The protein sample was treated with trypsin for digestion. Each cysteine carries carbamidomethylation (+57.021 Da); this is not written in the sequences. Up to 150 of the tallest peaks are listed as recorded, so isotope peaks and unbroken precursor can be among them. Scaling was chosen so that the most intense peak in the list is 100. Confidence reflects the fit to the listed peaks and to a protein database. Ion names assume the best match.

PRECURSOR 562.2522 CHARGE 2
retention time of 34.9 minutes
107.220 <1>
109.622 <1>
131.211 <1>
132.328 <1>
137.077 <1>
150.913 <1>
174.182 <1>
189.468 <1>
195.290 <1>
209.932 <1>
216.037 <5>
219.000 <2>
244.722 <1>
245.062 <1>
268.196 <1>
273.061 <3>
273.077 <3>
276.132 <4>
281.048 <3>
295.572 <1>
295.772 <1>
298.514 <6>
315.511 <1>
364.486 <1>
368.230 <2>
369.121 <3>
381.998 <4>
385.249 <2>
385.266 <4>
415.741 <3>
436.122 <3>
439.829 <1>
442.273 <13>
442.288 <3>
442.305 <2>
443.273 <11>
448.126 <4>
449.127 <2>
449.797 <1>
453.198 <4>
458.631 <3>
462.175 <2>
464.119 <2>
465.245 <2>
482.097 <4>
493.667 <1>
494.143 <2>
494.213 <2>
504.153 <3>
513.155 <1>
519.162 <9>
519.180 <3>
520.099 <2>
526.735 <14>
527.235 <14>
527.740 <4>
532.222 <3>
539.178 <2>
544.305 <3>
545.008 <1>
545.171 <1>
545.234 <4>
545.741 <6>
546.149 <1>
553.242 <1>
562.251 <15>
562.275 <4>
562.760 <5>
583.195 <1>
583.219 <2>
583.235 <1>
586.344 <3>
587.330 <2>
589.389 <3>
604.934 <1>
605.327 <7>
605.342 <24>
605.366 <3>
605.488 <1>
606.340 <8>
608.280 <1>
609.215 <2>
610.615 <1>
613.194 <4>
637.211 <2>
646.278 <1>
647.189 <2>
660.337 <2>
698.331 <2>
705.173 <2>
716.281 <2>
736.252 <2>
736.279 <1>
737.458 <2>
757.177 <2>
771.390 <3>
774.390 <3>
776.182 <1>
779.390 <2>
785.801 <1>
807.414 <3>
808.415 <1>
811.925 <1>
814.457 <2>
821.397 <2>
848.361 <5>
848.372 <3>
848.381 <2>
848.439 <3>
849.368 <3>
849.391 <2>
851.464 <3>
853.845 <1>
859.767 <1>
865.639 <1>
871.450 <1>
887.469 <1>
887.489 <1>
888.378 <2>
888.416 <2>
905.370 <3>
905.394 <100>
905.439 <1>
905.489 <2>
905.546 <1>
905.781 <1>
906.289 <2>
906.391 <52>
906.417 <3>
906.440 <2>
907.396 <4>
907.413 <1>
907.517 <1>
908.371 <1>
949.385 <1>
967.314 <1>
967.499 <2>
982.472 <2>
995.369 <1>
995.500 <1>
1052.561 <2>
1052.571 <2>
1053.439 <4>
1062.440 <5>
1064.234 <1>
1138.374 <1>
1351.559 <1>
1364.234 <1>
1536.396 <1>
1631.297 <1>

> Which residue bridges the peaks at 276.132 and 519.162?
The separation is 243.030, consistent with tyrosine (Y) with phosphorylation at residue mass 243.030.

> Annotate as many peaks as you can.
276.132 (b3) | 368.230 (y3-NH3) | 385.249 (y3) | 442.273 (y4) | 448.126 (internal-FGY(ph)) | 449.127 (internal-FGY(ph) isotope) | 453.198 (y7++) | 464.119 (internal-GY(ph)Y) | 519.162 (b4) | 526.735 (y8++) | 527.235 (y8++ isotope) | 527.740 (y8++ 2nd isotope) | 553.242 (prec-H2O++) | 562.251 (prec++) | 605.342 (y5) | 606.340 (y5 isotope) | 848.372 (y6) | 888.378 (y7-NH3) | 905.394 (y7) | 949.385 (b8)

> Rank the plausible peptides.
AFGY(ph)YGPLR
P(correct): 0.99
Other candidates: nothing close

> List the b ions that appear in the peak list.
b3, b4 and b8.